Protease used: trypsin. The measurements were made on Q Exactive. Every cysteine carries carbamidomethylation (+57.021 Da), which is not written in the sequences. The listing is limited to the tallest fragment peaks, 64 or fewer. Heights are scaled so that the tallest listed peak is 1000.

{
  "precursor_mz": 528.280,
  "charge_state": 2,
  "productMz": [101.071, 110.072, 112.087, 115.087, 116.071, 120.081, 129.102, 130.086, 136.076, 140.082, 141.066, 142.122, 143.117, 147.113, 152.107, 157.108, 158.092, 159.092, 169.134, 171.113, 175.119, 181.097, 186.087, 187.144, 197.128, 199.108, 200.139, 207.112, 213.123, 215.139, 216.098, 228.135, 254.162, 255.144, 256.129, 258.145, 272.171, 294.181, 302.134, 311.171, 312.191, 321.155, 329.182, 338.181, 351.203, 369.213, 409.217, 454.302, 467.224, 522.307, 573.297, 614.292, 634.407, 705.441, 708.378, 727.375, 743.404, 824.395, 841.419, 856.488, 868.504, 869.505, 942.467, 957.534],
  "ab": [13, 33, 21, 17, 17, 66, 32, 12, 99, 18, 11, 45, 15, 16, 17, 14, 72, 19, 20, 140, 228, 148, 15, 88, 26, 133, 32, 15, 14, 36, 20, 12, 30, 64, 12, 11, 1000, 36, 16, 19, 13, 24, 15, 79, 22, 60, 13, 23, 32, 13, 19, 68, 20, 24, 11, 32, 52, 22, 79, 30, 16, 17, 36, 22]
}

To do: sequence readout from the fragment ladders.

The precursor is at m/z 528.280, its charge is 2+, and its neutral mass is 1054.545 Da.

y ions: C-terminus first, starting mass water plus a proton (19.018):
y1 175.119: +156.101 = R
y2 338.181: +163.062 = Y
y3 467.224: +129.043 = E
y4 614.292: +147.068 = F
y5 727.375: +113.083 = L/I
y6 841.419: +114.044 = N
y7 942.467: +101.048 = T
Last y ion to whole peptide (MH+): 113.09 = L/I

With a proton (1.007) as the starting point, the b ladder from the N-terminus reads:
b2 215.139: +214.132 = possibly L/I + T (order not shown)
b3 329.182: +114.043 = N

The peptide comes out as LTNLFEYR, calculated mass 1054.545 Da. Caveat: nothing in these steps tells L from I.

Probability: 99%
Assigned peaks: imm(R-NH3) at 112.087; imm(F) at 120.081; imm(Y) at 136.076; y1-H2O at 157.108; y1-NH3 at 158.092; y1 at 175.119; a2 at 187.144; b2-H2O at 197.128; b2 at 215.139; b3-H2O at 311.171; y2-NH3 at 321.155; b3 at 329.182; y2 at 338.181; y3 at 467.224; y4 at 614.292; y5 at 727.375; y6-NH3 at 824.395; y6 at 841.419; y7 at 942.467